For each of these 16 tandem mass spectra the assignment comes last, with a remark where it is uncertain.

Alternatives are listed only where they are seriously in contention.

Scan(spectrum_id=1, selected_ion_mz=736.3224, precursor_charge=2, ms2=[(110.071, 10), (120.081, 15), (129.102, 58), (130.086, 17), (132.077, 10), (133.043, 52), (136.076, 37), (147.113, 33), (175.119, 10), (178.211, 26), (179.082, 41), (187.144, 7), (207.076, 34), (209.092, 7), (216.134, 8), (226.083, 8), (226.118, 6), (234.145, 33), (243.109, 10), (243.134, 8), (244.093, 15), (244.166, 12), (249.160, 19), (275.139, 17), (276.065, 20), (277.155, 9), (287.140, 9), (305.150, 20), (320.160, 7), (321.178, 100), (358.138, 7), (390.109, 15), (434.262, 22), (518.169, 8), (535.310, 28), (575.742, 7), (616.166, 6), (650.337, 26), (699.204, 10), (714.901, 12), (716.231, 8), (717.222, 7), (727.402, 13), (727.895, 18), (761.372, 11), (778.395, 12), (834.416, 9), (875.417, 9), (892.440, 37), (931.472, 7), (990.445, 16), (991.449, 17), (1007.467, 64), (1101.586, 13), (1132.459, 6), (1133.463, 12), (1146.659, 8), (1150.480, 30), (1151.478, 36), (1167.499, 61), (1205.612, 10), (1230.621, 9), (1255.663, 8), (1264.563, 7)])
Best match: [Acetyl]-ISS[Phospho]APENN[Deamidated]TLSSK isolated at M+1 (85%)
PTMs: acetylation on the N-terminus, phosphorylation on S3 and deamidation on N8; Molecular formula: C57H96N15O28P; Matched intensity: 29%
Fragment assignments:
m/z 129.10: y1-H2O+
m/z 130.09: y1-NH3+
m/z 147.11: y1+
m/z 216.13: y2-H2O+
m/z 234.15: y2+
m/z 243.13: b2+
m/z 321.18: y3+
m/z 434.26: y4+
m/z 535.31: y5+
m/z 650.34: y6+
m/z 875.42: y8-H2O+
m/z 1132.46: b10-H2O+
m/z 1133.46: b10-H2O+ iso1

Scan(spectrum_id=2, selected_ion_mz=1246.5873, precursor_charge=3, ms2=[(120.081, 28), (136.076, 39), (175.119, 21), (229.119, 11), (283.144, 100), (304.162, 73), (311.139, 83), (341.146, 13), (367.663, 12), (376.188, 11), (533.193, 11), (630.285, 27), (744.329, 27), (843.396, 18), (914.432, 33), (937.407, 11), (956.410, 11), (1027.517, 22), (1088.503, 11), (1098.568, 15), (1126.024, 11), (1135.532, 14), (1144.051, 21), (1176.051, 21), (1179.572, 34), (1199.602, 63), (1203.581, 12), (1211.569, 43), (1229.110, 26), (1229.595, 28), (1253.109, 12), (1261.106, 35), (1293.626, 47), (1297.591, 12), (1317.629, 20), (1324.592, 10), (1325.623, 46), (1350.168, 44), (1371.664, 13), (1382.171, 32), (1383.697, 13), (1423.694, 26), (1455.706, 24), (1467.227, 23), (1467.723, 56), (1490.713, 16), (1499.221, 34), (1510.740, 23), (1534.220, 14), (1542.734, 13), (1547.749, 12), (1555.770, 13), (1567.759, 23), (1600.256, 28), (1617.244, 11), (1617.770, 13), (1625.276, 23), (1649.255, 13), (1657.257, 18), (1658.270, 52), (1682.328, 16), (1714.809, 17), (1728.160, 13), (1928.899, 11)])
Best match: YFIDNSSFIEVATTRPETM[Oxidation]FGDTAIAVNPNDER isolated at M+1 (95%)
PTMs: oxidation on M19; Molecular formula: C163H246N42O57S; Matched intensity: 76%
Fragment assignments:
m/z 120.08: imm(F)
m/z 136.08: imm(Y)
m/z 175.12: y1+
m/z 229.12: internal-ID
m/z 283.14: a2+
m/z 304.16: y2+
m/z 311.14: b2+
m/z 376.19: internal-FID
m/z 630.29: y5+
m/z 744.33: y6+
m/z 843.40: y7+
m/z 914.43: y8+
m/z 956.41: b8-H2O+
m/z 1027.52: y9+
m/z 1144.05: y21-CH4SO++
m/z 1176.05: y21++
m/z 1179.57: y22-CH4SO++
m/z 1199.60: y11+
m/z 1211.57: y22++
m/z 1229.11: y23-CH4SO++
m/z 1229.60: y23-CH4SO++ iso1
m/z 1261.11: y23++
m/z 1293.63: y24-CH4SO++
m/z 1325.62: y24++
m/z 1350.17: y25-CH4SO++
m/z 1371.66: y13+
m/z 1382.17: y25++
m/z 1423.69: y26-CH4SO++
m/z 1455.71: y26++
m/z 1467.23: y27-CH4SO++
m/z 1467.72: y27-CH4SO++ iso1
m/z 1490.71: y27-NH3++
m/z 1499.22: y27++
m/z 1510.74: y28-CH4SO++
m/z 1534.22: y28-NH3++
m/z 1542.73: y28++
m/z 1625.28: y30-CH4SO++
m/z 1657.26: y30++
m/z 1928.90: y18-CH4SO+

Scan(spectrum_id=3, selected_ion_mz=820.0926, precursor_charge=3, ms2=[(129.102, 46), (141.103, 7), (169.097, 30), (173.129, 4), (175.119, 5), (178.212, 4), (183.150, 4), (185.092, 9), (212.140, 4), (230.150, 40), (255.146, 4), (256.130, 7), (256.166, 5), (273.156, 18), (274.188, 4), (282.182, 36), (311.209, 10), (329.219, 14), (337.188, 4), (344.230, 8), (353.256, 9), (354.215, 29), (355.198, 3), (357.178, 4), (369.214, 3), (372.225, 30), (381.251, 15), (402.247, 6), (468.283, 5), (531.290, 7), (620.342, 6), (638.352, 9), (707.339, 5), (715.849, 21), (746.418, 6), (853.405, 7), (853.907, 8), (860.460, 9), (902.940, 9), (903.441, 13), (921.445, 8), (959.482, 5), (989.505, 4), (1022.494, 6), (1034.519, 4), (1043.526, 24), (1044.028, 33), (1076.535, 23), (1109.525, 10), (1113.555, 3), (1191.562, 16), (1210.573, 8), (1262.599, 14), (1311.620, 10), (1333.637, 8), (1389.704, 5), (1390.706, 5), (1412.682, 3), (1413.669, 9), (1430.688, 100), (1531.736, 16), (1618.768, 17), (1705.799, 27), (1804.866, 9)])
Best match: [Acetyl]-TKVPAIVSSTPAADSENSKELNR isolated at M+2 (99%)
PTMs: acetylation on the N-terminus; Molecular formula: C103H174N30O39; Matched intensity: 60%
Fragment assignments:
m/z 141.10: internal-PA-CO
m/z 169.10: internal-PA
m/z 175.12: y1+
m/z 282.18: internal-PAI
m/z 357.18: internal-ELN
m/z 381.25: internal-VPAI
m/z 402.25: y3+
m/z 468.28: b4+
m/z 531.29: y4+
m/z 707.34: y13-NH3++
m/z 715.85: y13++
m/z 746.42: y6+
m/z 853.41: y16++
m/z 853.91: y16++ iso1
m/z 860.46: y7+
m/z 902.94: y17++
m/z 903.44: y17++ iso1
m/z 959.48: y18++
m/z 989.51: y8+
m/z 1034.52: y20-H2O++
m/z 1043.53: y20++
m/z 1044.03: y20++ iso1
m/z 1076.54: y9+
m/z 1191.56: y10+
m/z 1262.60: y11+
m/z 1333.64: y12+
m/z 1412.68: y13-H2O+
m/z 1413.67: y13-NH3+
m/z 1430.69: y13+
m/z 1531.74: y14+
m/z 1618.77: y15+
m/z 1705.80: y16+
m/z 1804.87: y17+

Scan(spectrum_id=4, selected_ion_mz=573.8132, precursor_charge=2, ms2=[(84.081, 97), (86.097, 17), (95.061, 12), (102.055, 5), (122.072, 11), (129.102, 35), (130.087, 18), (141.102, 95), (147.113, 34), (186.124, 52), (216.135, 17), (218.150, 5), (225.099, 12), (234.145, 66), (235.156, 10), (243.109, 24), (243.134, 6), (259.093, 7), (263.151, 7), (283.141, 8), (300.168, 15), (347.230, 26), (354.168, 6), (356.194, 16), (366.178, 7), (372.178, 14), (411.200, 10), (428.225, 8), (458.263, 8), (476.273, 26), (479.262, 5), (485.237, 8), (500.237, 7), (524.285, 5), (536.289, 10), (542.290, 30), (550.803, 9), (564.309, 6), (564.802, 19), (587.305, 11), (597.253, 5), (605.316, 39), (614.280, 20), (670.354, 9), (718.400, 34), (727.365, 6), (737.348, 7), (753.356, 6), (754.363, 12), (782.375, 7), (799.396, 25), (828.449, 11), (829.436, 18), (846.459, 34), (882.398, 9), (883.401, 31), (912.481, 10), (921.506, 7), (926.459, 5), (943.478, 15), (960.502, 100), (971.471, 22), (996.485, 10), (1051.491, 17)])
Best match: [Acetyl]-LIC[Carbamidomethyl]QKN[Deamidated]LSK (85%) or [Acetyl]-LIC[Carbamidomethyl]Q[Deamidated]KNLSK (10%)
PTMs: acetylation on the N-terminus, carbamidomethylation on C3 and deamidation on N6; Molecular formula: C49H87N13O16S; Matched intensity: 31%
Fragment assignments under the best match:
m/z 84.08: imm(K-NH3)
m/z 86.10: imm(L/I)
m/z 129.10: y1-H2O+
m/z 130.09: y1-NH3+
m/z 147.11: y1+
m/z 216.14: y2-H2O+
m/z 234.15: y2+
m/z 347.23: y3+
m/z 411.20: b3-H2O+
m/z 564.80: p-H2O++
m/z 718.40: y6+
m/z 782.38: b6-H2O+

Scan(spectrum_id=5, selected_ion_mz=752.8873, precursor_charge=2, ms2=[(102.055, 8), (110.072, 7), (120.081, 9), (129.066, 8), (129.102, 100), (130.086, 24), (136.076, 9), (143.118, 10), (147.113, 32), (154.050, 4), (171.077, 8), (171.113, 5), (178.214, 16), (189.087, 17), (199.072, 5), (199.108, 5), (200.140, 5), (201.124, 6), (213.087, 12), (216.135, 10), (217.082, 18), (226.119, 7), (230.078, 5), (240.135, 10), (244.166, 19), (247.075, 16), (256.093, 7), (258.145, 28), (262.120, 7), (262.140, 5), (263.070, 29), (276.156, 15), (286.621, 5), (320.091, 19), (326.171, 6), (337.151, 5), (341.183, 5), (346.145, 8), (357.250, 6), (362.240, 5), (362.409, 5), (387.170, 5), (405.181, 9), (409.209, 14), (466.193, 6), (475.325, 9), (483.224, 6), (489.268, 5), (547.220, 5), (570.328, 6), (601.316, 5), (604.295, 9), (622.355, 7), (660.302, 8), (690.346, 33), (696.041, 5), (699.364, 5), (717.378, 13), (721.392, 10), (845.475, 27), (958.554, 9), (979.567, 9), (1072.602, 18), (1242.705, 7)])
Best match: M[Oxidation]DGLNIKIDNVEK (99%)
PTMs: oxidation on M1; Molecular formula: C63H109N17O23S; Matched intensity: 50%
Fragment assignments:
m/z 102.06: imm(E)
m/z 129.10: y1-H2O+
m/z 130.09: y1-NH3+
m/z 147.11: y1+
m/z 199.07: b2-CH4SO+
m/z 256.09: b3-CH4SO+
m/z 258.15: y2-H2O+
m/z 263.07: b2+
m/z 276.16: y2+
m/z 320.09: b3+
m/z 483.22: b5-CH4SO+
m/z 489.27: y4+
m/z 547.22: b5+
m/z 604.30: y5+
m/z 660.30: b6+
m/z 699.36: y6-H2O+
m/z 717.38: y6+
m/z 845.48: y7+
m/z 958.55: y8+
m/z 1072.60: y9+
m/z 1242.71: y11+

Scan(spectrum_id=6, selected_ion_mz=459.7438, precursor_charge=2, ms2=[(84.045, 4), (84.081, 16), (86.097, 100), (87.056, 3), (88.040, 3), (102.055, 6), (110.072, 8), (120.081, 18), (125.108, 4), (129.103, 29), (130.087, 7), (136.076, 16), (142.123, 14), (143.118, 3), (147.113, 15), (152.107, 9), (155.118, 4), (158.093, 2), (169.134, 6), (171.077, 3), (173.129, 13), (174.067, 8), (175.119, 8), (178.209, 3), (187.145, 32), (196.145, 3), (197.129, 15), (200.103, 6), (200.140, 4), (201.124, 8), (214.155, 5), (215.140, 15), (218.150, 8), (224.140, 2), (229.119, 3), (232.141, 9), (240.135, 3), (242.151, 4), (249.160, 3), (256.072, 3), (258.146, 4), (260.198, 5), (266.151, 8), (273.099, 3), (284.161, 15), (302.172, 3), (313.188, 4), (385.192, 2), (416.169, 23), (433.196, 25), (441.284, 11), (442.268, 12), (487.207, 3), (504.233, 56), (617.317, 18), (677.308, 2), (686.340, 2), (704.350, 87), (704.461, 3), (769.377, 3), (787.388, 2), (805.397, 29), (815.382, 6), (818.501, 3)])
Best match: ITEEN[Deamidated]LAK (99%)
PTMs: deamidation on N5; Molecular formula: C39H67N9O16; Matched intensity: 51%
Fragment assignments:
m/z 84.05: imm(E-H2O)
m/z 84.08: imm(K-NH3)
m/z 86.10: imm(L/I)
m/z 102.06: imm(E)
m/z 129.10: y1-H2O+
m/z 130.09: y1-NH3+
m/z 147.11: y1+
m/z 187.15: a2+
m/z 197.13: b2-H2O+
m/z 200.14: y2-H2O+
m/z 201.12: y2-NH3+
m/z 215.14: b2+
m/z 218.15: y2+
m/z 229.12: internal-N[Deamidated]L
m/z 487.21: internal-EEN[Deamidated]L
m/z 686.34: y6-H2O+
m/z 704.35: y6+
m/z 787.39: y7-H2O+
m/z 805.40: y7+

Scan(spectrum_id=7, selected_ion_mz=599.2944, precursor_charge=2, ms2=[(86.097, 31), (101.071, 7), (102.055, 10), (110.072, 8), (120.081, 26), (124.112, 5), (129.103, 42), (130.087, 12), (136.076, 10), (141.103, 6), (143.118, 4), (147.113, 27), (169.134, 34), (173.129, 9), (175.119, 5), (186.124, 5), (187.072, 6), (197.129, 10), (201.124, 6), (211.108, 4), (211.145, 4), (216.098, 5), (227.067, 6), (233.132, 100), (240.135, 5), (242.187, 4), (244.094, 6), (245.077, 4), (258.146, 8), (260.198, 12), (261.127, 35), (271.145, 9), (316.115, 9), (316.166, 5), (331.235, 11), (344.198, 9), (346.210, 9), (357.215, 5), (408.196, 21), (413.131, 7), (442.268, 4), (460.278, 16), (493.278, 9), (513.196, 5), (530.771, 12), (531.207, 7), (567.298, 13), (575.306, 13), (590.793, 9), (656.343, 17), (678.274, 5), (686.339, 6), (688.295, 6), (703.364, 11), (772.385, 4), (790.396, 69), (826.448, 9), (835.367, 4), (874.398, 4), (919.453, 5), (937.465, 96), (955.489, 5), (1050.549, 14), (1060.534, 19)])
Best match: M[Oxidation]LFSQDEALK (99%)
PTMs: oxidation on M1; Molecular formula: C52H84N12O18S; Matched intensity: 71%
Fragment assignments:
m/z 86.10: imm(L/I)
m/z 101.07: imm(Q)
m/z 102.06: imm(E)
m/z 120.08: imm(F)
m/z 129.10: y1-H2O+
m/z 130.09: y1-NH3+
m/z 147.11: y1+
m/z 197.13: b2-CH4SO+
m/z 216.10: internal-SQ
m/z 227.07: internal-DE-H2O
m/z 233.13: a2+
m/z 242.19: y2-H2O+
m/z 244.09: internal-QD
m/z 245.08: internal-DE
m/z 260.20: y2+
m/z 261.13: b2+
m/z 316.12: internal-DEA
m/z 331.24: y3+
m/z 344.20: b3-CH4SO+
m/z 408.20: b3+
m/z 442.27: y4-H2O+
m/z 460.28: y4+
m/z 567.30: p-CH4SO++
m/z 575.31: y5+
m/z 686.34: y6-NH3+
m/z 703.36: y6+
m/z 772.39: y7-H2O+
m/z 790.40: y7+
m/z 874.40: b8-CH4SO+
m/z 919.45: y8-H2O+
m/z 937.47: y8+
m/z 1050.55: y9+

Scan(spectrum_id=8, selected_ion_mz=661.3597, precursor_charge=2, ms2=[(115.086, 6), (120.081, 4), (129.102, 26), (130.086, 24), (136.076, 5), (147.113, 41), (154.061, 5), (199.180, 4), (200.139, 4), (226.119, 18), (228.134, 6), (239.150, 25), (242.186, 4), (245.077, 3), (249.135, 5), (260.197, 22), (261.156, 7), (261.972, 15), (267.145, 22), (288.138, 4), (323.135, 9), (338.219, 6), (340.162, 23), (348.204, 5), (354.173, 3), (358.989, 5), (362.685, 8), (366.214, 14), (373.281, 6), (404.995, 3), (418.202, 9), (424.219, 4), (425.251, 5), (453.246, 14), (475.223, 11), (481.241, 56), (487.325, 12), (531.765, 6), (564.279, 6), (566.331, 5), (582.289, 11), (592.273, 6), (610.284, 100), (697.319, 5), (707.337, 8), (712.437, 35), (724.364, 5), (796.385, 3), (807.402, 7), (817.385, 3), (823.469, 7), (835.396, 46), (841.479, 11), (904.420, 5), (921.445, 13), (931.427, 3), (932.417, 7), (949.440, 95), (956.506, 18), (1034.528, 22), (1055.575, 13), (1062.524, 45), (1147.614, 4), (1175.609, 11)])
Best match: none found

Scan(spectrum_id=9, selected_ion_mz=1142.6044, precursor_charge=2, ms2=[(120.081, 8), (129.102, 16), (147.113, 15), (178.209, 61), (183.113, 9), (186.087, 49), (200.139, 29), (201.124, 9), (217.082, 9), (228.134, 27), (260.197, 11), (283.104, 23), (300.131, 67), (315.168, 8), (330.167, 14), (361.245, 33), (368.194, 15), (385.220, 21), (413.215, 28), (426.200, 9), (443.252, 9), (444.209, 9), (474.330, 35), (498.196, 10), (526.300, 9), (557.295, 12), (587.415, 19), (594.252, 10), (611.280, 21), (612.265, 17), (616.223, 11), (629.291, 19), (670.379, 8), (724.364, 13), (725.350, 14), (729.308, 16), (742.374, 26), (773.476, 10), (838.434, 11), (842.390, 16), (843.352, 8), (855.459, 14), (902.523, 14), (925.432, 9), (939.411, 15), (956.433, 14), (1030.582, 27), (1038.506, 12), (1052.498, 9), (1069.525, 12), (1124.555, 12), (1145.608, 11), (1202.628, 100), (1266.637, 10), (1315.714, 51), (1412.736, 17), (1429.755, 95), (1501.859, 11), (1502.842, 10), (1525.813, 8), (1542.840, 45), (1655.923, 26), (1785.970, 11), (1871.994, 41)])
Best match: none found

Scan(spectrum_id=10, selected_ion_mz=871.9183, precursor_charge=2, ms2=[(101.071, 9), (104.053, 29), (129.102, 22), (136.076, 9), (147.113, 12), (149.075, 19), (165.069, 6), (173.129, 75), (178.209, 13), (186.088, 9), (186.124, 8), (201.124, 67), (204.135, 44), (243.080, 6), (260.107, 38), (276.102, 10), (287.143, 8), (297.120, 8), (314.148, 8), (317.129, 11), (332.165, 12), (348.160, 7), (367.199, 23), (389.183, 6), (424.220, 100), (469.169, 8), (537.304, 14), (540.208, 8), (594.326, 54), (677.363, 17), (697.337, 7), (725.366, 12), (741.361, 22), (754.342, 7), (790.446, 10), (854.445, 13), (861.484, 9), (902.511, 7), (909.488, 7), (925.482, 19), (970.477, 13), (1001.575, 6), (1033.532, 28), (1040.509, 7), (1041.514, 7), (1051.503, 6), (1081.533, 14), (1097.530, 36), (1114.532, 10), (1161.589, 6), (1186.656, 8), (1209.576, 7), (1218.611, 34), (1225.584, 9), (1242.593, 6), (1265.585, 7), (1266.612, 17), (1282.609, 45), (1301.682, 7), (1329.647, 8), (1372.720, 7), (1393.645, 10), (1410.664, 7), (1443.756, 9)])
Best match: SIMQGQGDALM[Oxidation]GIGYGK isolated at M+1 (99%)
PTMs: oxidation on M11; Molecular formula: C73H120N20O25S2; Matched intensity: 77%
Fragment assignments:
m/z 101.07: imm(Q)
m/z 104.05: imm(M)
m/z 129.10: y1-H2O+
m/z 136.08: imm(Y)
m/z 147.11: y1+
m/z 173.13: a2+
m/z 186.09: internal-QG
m/z 186.12: y2-H2O+
m/z 201.12: b2+
m/z 204.14: y2+
m/z 260.11: internal-MQ
m/z 314.15: internal-QGQ
m/z 317.13: internal-MQG
m/z 332.17: b3+
m/z 367.20: y3+
m/z 389.18: internal-ALM[Oxidation]G
m/z 424.22: y4+
m/z 537.30: y5+
m/z 594.33: y6+
m/z 677.36: y7-CH4SO+
m/z 741.36: y7+
m/z 790.45: y8-CH4SO+
m/z 854.45: y8+
m/z 861.48: y9-CH4SO+
m/z 925.48: y9+
m/z 1033.53: y11-CH4SO+
m/z 1040.51: y10+
m/z 1041.51: y10+ iso1
m/z 1097.53: y11+
m/z 1161.59: y12-CH4SO+
m/z 1218.61: y13-CH4SO+
m/z 1225.58: y12+
m/z 1265.59: y13-NH3+
m/z 1282.61: y13+
m/z 1393.65: y14-NH3+
m/z 1410.66: y14+

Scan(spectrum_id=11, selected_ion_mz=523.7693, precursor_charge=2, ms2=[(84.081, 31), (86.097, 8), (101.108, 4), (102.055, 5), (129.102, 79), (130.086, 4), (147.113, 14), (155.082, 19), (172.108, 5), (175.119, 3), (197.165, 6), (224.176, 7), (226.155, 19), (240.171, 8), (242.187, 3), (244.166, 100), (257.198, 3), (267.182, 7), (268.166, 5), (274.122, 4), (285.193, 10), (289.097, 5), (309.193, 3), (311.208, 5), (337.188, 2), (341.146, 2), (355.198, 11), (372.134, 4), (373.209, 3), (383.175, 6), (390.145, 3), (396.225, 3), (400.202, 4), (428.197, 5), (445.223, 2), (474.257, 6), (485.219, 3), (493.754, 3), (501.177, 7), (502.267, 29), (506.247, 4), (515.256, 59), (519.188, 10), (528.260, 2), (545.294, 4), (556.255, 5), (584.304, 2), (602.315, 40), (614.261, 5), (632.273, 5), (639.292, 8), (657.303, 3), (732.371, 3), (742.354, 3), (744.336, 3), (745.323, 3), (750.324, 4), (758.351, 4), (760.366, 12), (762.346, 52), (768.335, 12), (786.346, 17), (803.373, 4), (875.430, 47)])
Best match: not identified

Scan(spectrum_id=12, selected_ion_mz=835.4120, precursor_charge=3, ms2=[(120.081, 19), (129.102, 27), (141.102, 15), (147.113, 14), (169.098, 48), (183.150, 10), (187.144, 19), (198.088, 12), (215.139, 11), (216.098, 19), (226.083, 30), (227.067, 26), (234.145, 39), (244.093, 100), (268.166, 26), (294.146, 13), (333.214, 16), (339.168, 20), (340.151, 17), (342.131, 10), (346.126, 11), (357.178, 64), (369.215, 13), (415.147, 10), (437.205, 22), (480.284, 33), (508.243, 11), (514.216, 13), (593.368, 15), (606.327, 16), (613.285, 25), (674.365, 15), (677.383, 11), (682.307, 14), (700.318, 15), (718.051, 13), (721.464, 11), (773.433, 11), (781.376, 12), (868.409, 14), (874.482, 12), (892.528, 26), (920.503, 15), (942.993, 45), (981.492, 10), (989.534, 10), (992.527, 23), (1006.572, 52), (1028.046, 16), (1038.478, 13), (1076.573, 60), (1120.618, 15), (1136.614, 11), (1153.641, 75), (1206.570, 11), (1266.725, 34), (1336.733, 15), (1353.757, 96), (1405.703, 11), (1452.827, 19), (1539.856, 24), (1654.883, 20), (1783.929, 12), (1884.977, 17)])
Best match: [Acetyl]-DLPAVT[Phospho]EDSVSLFNGNKIFVSK isolated at M+2 (95%)
PTMs: acetylation on the N-terminus and phosphorylation on T6; Molecular formula: C109H173N26O39P; Matched intensity: 40%
Fragment assignments:
m/z 120.08: imm(F)
m/z 129.10: y1-H2O+
m/z 147.11: y1+
m/z 234.15: y2+
m/z 268.17: internal-PAV
m/z 333.21: y3+
m/z 480.28: y4+
m/z 593.37: y5+
m/z 677.38: y12++
m/z 721.46: y6+
m/z 892.53: y8+
m/z 1006.57: y9+
m/z 1136.61: y10-NH3+
m/z 1153.64: y10+
m/z 1266.73: y11+
m/z 1336.73: y12-NH3+
m/z 1353.76: y12+
m/z 1452.83: y13+
m/z 1539.86: y14+
m/z 1654.88: y15+
m/z 1783.93: y16+

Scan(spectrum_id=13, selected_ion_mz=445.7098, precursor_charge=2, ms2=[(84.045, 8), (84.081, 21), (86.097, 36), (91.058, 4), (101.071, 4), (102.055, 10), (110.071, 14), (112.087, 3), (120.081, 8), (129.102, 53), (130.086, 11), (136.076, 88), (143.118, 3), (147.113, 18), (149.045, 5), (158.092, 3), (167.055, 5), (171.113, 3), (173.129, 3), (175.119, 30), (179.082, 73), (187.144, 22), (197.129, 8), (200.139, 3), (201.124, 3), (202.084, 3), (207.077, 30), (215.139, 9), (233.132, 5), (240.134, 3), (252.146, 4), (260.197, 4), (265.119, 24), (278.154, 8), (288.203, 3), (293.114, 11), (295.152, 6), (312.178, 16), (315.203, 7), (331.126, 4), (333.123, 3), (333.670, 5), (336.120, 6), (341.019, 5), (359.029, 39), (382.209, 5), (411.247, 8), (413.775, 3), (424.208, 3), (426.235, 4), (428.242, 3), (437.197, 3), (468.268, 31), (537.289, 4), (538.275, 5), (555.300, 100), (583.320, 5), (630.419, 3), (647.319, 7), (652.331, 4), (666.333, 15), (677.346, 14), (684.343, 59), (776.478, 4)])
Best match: [Acetyl]-YESGVHR isolated at M+1 (90%)
PTMs: acetylation on the N-terminus; Molecular formula: C38H56N12O13; Matched intensity: 45%
Fragment assignments:
m/z 84.05: imm(E-H2O)
m/z 102.06: imm(E)
m/z 110.07: imm(H)
m/z 112.09: imm(R-NH3)
m/z 136.08: imm(Y)
m/z 158.09: y1-NH3+
m/z 175.12: y1+
m/z 278.15: y5++
m/z 295.15: y2-NH3+
m/z 312.18: y2+
m/z 333.67: y6-H2O++
m/z 411.25: y3+
m/z 468.27: y4+
m/z 537.29: y5-H2O+
m/z 538.28: y5-NH3+
m/z 555.30: y5+
m/z 666.33: y6-H2O+
m/z 684.34: y6+

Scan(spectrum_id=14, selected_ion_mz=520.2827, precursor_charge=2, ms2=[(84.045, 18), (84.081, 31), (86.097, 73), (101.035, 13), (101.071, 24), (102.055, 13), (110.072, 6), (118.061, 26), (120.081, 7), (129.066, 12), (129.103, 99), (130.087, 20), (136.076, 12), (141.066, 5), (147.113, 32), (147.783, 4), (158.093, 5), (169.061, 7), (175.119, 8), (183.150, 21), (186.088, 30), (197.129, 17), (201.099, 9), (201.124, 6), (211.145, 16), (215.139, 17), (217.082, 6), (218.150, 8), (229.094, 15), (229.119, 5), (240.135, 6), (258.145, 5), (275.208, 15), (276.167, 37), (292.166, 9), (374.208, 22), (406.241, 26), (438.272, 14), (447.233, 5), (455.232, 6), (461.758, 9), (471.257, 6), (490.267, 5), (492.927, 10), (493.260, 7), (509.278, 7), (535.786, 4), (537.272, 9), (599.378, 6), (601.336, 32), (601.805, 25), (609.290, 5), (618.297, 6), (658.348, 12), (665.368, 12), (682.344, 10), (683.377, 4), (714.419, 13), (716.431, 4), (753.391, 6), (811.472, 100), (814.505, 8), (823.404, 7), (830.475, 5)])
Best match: [Acetyl]-GQPIYYKK isolated at M+1 (85%) or [Acetyl]-GQ[Deamidated]PIYYKK (5%)
PTMs: acetylation on the N-terminus; Molecular formula: C50H75N11O13; Matched intensity: 55%
Fragment assignments under the best match:
m/z 84.05: imm(Q-NH3)
m/z 84.08: imm(K-NH3)
m/z 86.10: imm(L/I)
m/z 101.07: imm(Q)
m/z 129.10: y1-H2O+
m/z 130.09: y1-NH3+
m/z 136.08: imm(Y)
m/z 147.11: y1+
m/z 275.21: y2+
m/z 374.21: internal-PIY
m/z 406.24: y6++
m/z 438.27: y3+
m/z 455.23: internal-YYK
m/z 461.76: y7-NH3++
m/z 537.27: internal-PIYY
m/z 601.34: y4+
m/z 665.37: internal-PIYYK
m/z 714.42: y5+
m/z 811.47: y6+

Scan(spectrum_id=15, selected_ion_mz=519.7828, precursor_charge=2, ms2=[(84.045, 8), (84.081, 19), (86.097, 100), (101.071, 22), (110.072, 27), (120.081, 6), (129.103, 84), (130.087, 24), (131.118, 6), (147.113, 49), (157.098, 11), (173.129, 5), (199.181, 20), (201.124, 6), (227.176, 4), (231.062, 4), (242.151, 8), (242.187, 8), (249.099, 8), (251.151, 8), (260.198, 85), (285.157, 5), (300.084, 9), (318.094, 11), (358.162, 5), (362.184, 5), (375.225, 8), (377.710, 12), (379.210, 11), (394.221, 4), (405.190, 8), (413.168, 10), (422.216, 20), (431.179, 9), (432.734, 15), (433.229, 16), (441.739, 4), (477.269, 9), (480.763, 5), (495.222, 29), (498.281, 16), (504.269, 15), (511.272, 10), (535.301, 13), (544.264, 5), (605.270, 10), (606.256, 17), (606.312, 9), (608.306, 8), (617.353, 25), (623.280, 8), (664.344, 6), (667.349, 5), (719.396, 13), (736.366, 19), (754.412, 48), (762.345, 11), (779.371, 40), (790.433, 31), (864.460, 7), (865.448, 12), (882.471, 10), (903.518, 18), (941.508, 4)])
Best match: [Acetyl]-IQ[Deamidated]HLEDLK (45%) or [Acetyl]-IQHLEDLK isolated at M+1 (40%)
Fragment assignments under the best match:
m/z 84.05: imm(E-H2O)
m/z 84.08: imm(K-NH3)
m/z 86.10: imm(L/I)
m/z 110.07: imm(H)
m/z 129.10: y1-H2O+
m/z 130.09: y1-NH3+
m/z 147.11: y1+
m/z 242.19: y2-H2O+
m/z 251.15: internal-HL
m/z 260.20: y2+
m/z 358.16: internal-LED
m/z 375.23: y3+
m/z 377.71: y6++
m/z 433.23: y7-H2O++
m/z 495.22: internal-HLED
m/z 504.27: y4+
m/z 617.35: y5+
m/z 754.41: y6+
m/z 865.45: y7-H2O+

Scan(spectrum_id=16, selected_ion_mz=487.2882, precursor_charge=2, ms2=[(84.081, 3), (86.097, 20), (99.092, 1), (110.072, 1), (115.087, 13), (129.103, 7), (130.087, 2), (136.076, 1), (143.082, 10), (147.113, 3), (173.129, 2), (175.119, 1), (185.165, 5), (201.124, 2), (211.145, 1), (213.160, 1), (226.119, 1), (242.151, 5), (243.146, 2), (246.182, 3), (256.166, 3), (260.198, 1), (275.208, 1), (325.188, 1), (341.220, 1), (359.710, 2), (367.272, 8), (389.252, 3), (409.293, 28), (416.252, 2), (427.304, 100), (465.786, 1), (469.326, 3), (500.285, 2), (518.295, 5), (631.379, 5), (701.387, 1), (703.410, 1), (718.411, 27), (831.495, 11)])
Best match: [Acetyl]-VISIENKK isolated at M+1 (90%)
PTMs: acetylation on the N-terminus; Molecular formula: C43H77N11O14; Matched intensity: 32%
Fragment assignments:
m/z 84.08: imm(K-NH3)
m/z 86.10: imm(L/I)
m/z 129.10: y1-H2O+
m/z 130.09: y1-NH3+
m/z 147.11: y1+
m/z 275.21: y2+
m/z 359.71: y6++
m/z 389.25: y3+
m/z 416.25: y7++
m/z 500.29: y4-H2O+
m/z 518.30: y4+
m/z 631.38: y5+
m/z 701.39: y6-NH3+
m/z 718.41: y6+
m/z 831.50: y7+

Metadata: Sample species: Borreliella burgdorferi. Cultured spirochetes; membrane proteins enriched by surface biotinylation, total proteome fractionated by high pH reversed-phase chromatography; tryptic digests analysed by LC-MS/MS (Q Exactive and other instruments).